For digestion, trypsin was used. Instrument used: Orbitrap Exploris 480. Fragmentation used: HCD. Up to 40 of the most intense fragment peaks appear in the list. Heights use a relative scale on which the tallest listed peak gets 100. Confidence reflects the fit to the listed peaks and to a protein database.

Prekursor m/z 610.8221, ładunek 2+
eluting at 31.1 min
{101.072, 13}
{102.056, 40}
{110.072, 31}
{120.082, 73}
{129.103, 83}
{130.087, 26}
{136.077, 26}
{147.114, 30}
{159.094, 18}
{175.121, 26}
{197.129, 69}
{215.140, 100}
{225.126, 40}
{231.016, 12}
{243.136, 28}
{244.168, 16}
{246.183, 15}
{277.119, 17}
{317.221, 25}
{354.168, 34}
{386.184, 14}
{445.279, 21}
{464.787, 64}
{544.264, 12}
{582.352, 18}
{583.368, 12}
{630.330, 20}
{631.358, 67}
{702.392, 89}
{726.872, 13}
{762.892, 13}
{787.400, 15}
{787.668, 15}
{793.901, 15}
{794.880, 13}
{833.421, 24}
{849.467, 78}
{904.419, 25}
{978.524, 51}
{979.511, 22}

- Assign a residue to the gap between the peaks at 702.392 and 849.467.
  The gap equals 147.075 and corresponds to phenylalanine (F), which has a residue mass of 147.068.

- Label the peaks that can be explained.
  215.140: a(2)
702.392: y(6)
129.103: y(1)-H2O
849.467: y(7)
120.082: immonium F
631.358: y(5)
978.524: y(8)
102.056: a(1)
225.126: b(2)-H2O
354.168: b(3)-H2O
147.114: y(1)
243.136: b(2)
130.087: y(1)-NH3
904.419: b(7)
317.221: y(3)
445.279: y(4)
159.094: immonium W
277.119: internal-EF
246.183: y(2)
386.184: internal-AWQ
101.072: immonium Q

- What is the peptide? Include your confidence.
  ELEFAWQAVK [secure, 99%]

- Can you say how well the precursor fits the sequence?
  Compared with the calculated m/z (610.8191), the error amounts to +4.8 ppm.

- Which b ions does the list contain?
  b2 and b7.